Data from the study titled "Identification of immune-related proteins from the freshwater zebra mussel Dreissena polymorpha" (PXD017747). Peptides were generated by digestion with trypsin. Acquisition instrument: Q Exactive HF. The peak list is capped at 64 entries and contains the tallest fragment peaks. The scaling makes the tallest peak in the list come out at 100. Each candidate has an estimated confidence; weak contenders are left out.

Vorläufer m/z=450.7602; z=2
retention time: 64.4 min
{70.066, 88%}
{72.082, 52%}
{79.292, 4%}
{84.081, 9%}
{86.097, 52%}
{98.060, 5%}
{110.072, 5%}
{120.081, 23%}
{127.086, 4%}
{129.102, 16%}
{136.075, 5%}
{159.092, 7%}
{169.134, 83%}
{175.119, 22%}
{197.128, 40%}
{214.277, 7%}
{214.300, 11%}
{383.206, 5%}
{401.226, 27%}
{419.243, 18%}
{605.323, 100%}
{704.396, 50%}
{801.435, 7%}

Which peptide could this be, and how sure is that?
1. VPVWLMR (0.99)

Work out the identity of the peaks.
175.119 = y1+ | 419.243 = y3+ | 605.323 = y4+ | 704.396 = y5+ | 801.435 = y6+ | 401.226 = y6++ | 197.128 = b2+ | 169.134 = a2+ | 383.206 = PVW internal | 70.066 = P immonium | 72.082 = V immonium | 86.097 = L/I immonium | 159.092 = W immonium

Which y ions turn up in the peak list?
y1, y3, y4, y5 and y6.

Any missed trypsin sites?
No missed cleavages.

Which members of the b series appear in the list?
b2.